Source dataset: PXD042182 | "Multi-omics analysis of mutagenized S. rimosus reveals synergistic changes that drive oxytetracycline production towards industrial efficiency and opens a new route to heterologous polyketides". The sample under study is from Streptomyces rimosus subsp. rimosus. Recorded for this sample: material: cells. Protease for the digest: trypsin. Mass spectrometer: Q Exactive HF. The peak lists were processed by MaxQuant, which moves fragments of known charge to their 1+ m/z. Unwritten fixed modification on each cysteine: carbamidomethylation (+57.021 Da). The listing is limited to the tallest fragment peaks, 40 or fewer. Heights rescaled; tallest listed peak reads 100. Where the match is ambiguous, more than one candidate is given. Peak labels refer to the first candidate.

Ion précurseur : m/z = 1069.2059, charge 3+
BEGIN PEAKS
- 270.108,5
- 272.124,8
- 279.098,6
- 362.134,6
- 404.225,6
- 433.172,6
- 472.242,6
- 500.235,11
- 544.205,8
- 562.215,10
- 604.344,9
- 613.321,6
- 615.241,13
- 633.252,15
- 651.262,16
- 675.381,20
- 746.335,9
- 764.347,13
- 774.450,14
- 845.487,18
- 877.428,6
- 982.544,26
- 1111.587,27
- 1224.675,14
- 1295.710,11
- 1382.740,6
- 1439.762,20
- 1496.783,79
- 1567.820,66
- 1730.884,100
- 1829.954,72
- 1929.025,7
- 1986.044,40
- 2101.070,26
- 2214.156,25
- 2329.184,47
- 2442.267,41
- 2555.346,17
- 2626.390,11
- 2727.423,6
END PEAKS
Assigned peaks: 404.225 [y4]; 604.344 [y6]; 675.381 [y7]; 774.450 [y8]; 845.487 [y9]; 982.544 [y10]; 1111.587 [y11]; 1224.675 [y12]; 1295.710 [y13]; 1382.740 [y14]; 1439.762 [y15]; 1496.783 [y16]; 1567.820 [y17]; 1730.884 [y18]; 1829.954 [y19]; 1929.025 [y20]; 1986.044 [y21]; 2101.070 [y22]; 2214.156 [y23]; 2329.184 [y24]; 2442.267 [y25]; 2555.346 [y26]; 2626.390 [y27]; 2727.423 [y28]; 651.262 [b6]; 764.347 [b7]; 877.428 [b8]; 562.215 [b5-H2O]; 633.252 [b6-H2O]; 746.335 [b7-H2O]; 272.124 [internal-DGV]; 279.098 [internal-YD]
Ranked matches:
1. EAYDTALLDLDGVVYAGGSAIEHAVASLGTAR - secure, 99%
Calculated monoisotopic mass: 3204.5939 Da | Mass error: +0.6 ppm | From protein: Hydrolase YutF (yutF, A0ABY3Z9J9) | Protein's organism: Streptomyces rimosus | Neutral mass: 3204.596 Da | Order not shown by the fragments: E1-D4, S27-L28, G29-R32